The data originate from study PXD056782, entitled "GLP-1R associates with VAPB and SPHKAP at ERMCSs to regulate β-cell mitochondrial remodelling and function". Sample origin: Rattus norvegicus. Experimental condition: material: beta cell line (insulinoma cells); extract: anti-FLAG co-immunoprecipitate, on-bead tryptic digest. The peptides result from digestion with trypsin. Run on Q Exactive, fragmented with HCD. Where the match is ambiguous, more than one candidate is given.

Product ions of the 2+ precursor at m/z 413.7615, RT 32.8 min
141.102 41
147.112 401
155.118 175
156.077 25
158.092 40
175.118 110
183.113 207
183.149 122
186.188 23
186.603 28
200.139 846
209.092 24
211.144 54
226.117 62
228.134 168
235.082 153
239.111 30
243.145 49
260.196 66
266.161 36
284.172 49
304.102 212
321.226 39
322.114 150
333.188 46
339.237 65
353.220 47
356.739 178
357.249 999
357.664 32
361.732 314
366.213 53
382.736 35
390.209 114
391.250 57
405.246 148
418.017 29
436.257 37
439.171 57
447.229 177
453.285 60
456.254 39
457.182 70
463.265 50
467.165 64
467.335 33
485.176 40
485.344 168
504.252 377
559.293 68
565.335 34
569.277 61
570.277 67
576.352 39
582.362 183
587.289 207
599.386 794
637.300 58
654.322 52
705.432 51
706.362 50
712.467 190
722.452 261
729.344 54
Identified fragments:
y1 +K: 147.112
y2 +I: 260.196
y3 +P: 357.249
y4 +K: 485.344
y5 +N: 599.386
y6 +L: 712.467
y6^2+: 356.739
b2 +NL: 228.134
y3-H2O: 339.237
y4-H2O: 467.335
y5-NH3: 582.362
a2: 200.139
p-NH3^2+: 405.246
int(PI-CO): 183.149
int(PI): 211.144
int(NK): 243.145
Best match: NLNKPIK
Certainty: high, 98%
Modified residues: none
Theoretical neutral mass: 825.5072 Da
Intensity explained: 52%
Backbone bonds with an ion: 6 of 6
Neutral mass: 825.508 Da